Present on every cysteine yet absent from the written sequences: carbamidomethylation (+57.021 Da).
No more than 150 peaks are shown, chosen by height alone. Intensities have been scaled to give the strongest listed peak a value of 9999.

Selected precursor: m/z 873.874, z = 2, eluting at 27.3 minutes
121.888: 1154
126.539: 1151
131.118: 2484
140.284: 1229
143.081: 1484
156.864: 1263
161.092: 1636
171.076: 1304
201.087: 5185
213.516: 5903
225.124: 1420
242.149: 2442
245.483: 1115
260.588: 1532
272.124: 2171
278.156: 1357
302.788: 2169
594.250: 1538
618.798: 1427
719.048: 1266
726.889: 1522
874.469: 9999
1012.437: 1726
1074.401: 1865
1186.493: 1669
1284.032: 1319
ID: LQSSDHTQDSSEAAEAA (0.90)
Molecular formula: C68H107N21O33
Calculated mass: 1745.7340 Da
Share of listed intensity explained: 22%
Cleavages seen: 4 of 16
Protein's organism: Saccharomyces cerevisiae
Measured neutral mass: 1745.733 Da
Termini: one end was not made by the enzyme
Identified fragments:
y2-H2O+ 143.081
y2+ 161.092
b2-NH3+ 225.124
b2+ 242.149
y3-H2O+ 272.124
b9+ 1012.437
b11+ 1186.493

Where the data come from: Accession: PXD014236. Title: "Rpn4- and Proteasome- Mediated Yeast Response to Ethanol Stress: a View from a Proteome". In terms of species, the sample is from Saccharomyces cerevisiae. Sample details: medium: YPD. Digest: trypsin. MS instrument: Q Exactive HF.